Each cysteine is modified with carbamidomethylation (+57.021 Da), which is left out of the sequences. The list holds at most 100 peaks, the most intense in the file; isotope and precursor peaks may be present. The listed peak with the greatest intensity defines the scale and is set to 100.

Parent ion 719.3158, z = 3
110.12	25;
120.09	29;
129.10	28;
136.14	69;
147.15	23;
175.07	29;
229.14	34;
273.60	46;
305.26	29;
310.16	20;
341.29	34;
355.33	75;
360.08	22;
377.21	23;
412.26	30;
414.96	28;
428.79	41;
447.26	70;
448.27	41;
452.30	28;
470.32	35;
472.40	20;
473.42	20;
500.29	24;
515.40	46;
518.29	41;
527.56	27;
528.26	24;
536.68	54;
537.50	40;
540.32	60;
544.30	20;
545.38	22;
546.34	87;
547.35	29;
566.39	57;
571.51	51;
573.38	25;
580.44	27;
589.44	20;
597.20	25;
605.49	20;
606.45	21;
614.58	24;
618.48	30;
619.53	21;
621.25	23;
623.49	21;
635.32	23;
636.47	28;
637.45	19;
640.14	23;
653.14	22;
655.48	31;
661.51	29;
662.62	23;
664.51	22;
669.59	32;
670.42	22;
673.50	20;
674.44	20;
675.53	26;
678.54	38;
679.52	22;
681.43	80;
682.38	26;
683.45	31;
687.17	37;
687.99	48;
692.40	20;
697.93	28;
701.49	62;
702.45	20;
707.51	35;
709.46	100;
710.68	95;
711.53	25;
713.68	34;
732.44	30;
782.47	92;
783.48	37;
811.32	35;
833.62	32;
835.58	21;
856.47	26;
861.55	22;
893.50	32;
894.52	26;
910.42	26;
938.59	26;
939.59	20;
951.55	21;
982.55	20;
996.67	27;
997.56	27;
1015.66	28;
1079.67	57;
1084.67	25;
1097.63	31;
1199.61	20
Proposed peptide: HGDHVYFTDSSQTN(deam)NFGTK
Posterior probability: 95%
Close rivals: HGDHVYFTDSSQTNN(deam)FGTK, 5%
These differ only in where the modification sits.
Molecular formula: C93H130N26O34 | Explained intensity: 38% | Cleavages seen: 15 of 18 | Source protein: Strictosidine synthase subfamily protein (TGRH88_014320, A0A7J6KBD1) | Location: 204-222 | Organism: Toxoplasma gondii | Measured neutral mass: 2154.926 Da | Stretches of unproven order: H1-D3, G17-T18
Peak labels (first sequence): 147.15 [y1] | 305.26 [y3] | 452.30 [y4] | 566.39 [y5] | 681.43 [y6] | 341.29 [y6++] | 782.47 [y7] | 910.42 [y8] | 997.56 [y9] | 1084.67 [y10] | 1199.61 [y11] | 310.16 [b3] | 447.26 [b4] | 546.34 [b5] | 709.46 [b6] | 355.33 [b6++] | 856.47 [b7] | 428.79 [b7++] | 536.68 [b9++] | 580.44 [b10++] | 687.99 [b12++] | 996.67 [b18-H2O++] | 713.68 [prec-H2O+++] | 110.12 [imm H] | 120.09 [imm F] | 136.14 [imm Y] | 547.35 [b5 M+1] | 682.38 [y6 M+1] | 783.48 [y7 M+1]

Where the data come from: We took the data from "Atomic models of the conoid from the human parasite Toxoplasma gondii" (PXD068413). The analysed material came from Toxoplasma gondii. Proteins were subjected to digestion with trypsin. Instrument: Orbitrap Eclipse. Expect fragment mass errors of up to 0.5 m/z.